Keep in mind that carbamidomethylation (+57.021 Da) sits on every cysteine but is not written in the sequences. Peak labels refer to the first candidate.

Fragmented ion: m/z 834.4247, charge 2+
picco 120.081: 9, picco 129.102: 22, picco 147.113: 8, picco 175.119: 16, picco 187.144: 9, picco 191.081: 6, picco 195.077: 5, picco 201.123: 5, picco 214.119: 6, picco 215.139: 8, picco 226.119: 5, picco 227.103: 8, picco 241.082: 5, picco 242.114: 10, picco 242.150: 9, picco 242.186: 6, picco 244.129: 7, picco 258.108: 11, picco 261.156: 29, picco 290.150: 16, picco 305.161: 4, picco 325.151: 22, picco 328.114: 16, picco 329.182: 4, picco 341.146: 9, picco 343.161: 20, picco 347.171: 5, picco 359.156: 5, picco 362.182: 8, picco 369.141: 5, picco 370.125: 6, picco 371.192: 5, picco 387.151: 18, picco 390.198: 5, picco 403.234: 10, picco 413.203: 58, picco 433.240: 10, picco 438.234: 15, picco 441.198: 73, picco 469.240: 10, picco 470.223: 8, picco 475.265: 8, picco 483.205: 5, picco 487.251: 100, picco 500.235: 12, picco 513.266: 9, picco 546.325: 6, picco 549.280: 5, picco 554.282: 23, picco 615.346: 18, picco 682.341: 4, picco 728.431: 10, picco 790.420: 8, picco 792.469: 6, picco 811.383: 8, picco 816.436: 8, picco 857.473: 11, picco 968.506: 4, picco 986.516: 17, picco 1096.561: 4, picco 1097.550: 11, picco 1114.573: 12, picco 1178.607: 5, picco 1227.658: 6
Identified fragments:
147.113 → y(1) +K
261.156 → y(2) +N
390.198 → y(3) +E
487.251 → y(4) +P
615.346 → y(5) +K
728.431 → y(6) +L
857.473 → y(7) +E
986.516 → y(8) +E
1114.573 → y(9) +Q
1227.658 → y(10) +L
328.114 → b(3) +(pyro)-QTD
441.198 → b(4) +L
554.282 → b(5) +L
682.341 → b(6) +Q
811.383 → b(7) +E
129.102 → y(1)-H2O
244.129 → y(2)-NH3
469.240 → y(4)-H2O
470.223 → y(4)-NH3
968.506 → y(8)-H2O
1096.561 → y(9)-H2O
1097.550 → y(9)-NH3
549.280 → y(9)-NH3^2+
195.077 → b(2)-H2O
413.203 → a(4)
227.103 → internal PE
242.150 → internal LQ
242.186 → internal LK
258.108 → internal QE
341.146 → internal PEN
369.141 → internal QEE-H2O
371.192 → internal LQE
387.151 → internal QEE
500.235 → internal LQEE
Top hit: (pyro)-QTDLLQEELKPENK [0.99]
Formula: C72H118N18O27 | Mass error: -3.9 ppm | Bonds covered: 11 of 13 | Source protein: LHFPL tetraspan subfamily member 4 protein (LHFPL4, Q7Z7J7) | Residues: 201-214 | Protein's organism: Homo sapiens | Observed mass: 1666.835 Da

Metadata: This one is from Homo sapiens. Sample details: clinical group: histologically normal; time: fetal; material: brain; extract: basic reversed-phase peptide fractionation; method: basic reversed-phase fractionation, LTQ Orbitrap Elite; fraction: 23. The protease here was trypsin. Acquired with HCD fragmentation.